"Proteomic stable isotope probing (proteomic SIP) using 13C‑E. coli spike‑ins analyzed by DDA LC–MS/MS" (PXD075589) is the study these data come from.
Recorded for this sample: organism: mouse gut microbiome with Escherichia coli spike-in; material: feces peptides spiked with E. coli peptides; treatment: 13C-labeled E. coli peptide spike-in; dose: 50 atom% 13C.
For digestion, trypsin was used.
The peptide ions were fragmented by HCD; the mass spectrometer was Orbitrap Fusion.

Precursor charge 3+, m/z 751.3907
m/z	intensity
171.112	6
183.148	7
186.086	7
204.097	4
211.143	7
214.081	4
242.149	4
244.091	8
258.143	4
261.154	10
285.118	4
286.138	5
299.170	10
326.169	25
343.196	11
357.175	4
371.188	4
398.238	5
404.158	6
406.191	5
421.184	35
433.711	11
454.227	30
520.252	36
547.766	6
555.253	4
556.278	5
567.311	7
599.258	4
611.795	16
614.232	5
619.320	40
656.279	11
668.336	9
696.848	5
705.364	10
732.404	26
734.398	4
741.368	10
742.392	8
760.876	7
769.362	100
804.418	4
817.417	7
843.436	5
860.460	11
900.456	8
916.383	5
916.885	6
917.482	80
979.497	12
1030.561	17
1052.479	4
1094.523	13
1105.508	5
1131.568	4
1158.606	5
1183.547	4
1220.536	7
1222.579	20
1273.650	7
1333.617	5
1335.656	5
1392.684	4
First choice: AVM(+15.99)HSNIPLDQLGQIVVC(+57.02)NK
Chance of being right: 0.98
Mods: oxidation on M3 and carbamidomethylation on C18; Formula: C96H162N28O30S2; Share of listed intensity explained: 86%; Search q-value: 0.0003; Observed mass: 2251.150 Da
Peak assignments: b7 at 769.362, y8 at 917.482, y5 at 619.320, y4 at 520.252, y3 at 421.184, internal PLDQ at 454.227, y6 at 732.404, internal PLD at 326.169, b11 at 1222.579, y9 at 1030.561, b11++ at 611.795, b10 at 1094.523, b9 at 979.497, b6 at 656.279, y7 at 860.460, b8++ at 433.711, y2 at 261.154, internal QLG at 299.170, a7 at 741.368, b7-CH4SO at 705.364, b12++ at 668.336, internal DQ at 244.091, y8-NH3 at 900.456, y13++ at 742.392, b14++ at 760.876, internal IP-CO at 183.148, y11 at 1273.650, internal PLDQL at 567.311, internal GQ at 186.086, b15++ at 817.417, internal IP at 211.143, b10++ at 547.766, b2 at 171.112, y3-NH3 at 404.158, y7-NH3 at 843.436, b12 at 1335.656, internal GQIV at 398.238, b13++ at 696.848, b13 at 1392.684, internal QL at 242.149, internal LDQ at 357.175